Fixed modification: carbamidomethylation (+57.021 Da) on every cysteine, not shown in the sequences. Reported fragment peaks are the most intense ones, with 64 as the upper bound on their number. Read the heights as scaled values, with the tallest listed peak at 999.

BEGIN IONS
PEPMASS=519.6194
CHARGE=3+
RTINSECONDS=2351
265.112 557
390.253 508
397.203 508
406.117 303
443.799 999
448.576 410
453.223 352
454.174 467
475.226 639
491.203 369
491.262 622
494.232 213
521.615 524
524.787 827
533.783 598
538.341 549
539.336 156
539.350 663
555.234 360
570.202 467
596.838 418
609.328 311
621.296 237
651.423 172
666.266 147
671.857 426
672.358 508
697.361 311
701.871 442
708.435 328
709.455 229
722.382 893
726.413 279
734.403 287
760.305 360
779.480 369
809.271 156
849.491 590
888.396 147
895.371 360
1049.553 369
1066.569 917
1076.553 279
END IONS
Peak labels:
y4 538.341
y5 +I 651.423
y7 +AG 779.480
y7 2+ 390.253
y10 +DGD 1066.569
y10 2+ 533.783
y12 2+ +YI 671.857
y13 2+ +T 722.382
y10-NH3 1049.553
y10-H2O 2+ 524.787
b9-H2O 888.396
y12 2+ M+1 672.358
Potential peptides:
1. ITYIDGDAGILLHR - high, 90%
Elemental formula: C70H113N19O21; Calculated mass: 1555.8358 Da; Mass error: +0.3 ppm; Share of listed intensity explained: 34%; Bonds covered: 6 of 13; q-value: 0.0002; Protein: Citrate synthase (CCNA_01983, A0A0H3C985); Protein's organism: Caulobacter vibrioides

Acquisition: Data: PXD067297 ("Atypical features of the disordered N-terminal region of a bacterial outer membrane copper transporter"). The analysed material came from Caulobacter vibrioides NA1000. Recorded for this sample: strain: NA1000; medium: PYE. Digestion was done with trypsin. Mass spectrometer used: timsTOF Pro.